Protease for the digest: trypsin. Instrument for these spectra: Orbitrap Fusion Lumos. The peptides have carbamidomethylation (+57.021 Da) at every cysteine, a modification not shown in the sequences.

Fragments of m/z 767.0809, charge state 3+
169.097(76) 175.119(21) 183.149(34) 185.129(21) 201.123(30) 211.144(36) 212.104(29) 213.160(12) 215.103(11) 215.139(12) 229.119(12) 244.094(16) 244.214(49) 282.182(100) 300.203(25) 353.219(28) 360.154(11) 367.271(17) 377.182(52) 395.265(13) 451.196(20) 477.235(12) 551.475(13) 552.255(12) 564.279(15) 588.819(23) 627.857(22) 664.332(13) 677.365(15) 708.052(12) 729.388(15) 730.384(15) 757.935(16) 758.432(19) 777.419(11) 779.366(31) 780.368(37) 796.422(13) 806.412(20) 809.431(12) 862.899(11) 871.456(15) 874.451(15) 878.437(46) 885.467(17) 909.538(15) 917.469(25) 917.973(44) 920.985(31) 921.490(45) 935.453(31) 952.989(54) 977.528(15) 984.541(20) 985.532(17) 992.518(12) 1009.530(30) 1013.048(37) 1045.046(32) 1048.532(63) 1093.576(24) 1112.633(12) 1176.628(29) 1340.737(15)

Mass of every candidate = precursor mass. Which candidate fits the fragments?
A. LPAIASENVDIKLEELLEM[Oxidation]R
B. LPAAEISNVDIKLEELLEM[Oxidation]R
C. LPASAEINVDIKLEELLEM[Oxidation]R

Option A, LPAIASENVDIKLEELLEM[Oxidation]R.

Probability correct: 0.99
Assigned peaks:
m/z 175.119: y(1)+
m/z 183.149: a(2)+
m/z 211.144: b(2)+
m/z 282.182: b(3)+
m/z 353.219: int(PAIA)
m/z 367.271: a(4)+
m/z 395.265: b(4)+
m/z 451.196: y(3)+
m/z 564.279: y(4)+
m/z 588.819: y(9)++
m/z 677.365: y(5)+
m/z 729.388: y(19)+++
m/z 796.422: b(8)+
m/z 806.412: y(6)+
m/z 809.431: y(13)++
m/z 871.456: y(7)-CH4SO+
m/z 885.467: y(15)-CH4SO++
m/z 917.469: y(15)++
m/z 917.973: y(15)++ isotope
m/z 920.985: y(16)-CH4SO++
m/z 921.490: y(16)-CH4SO++ isotope
m/z 935.453: y(7)+
m/z 952.989: y(16)++
m/z 977.528: y(17)-CH4SO++
m/z 984.541: y(8)-CH4SO+
m/z 1009.530: y(17)++
m/z 1013.048: y(18)-CH4SO++
m/z 1045.046: y(18)++
m/z 1048.532: y(8)+
m/z 1093.576: y(19)++
m/z 1112.633: y(9)-CH4SO+
m/z 1176.628: y(9)+
m/z 1340.737: y(11)-CH4SO+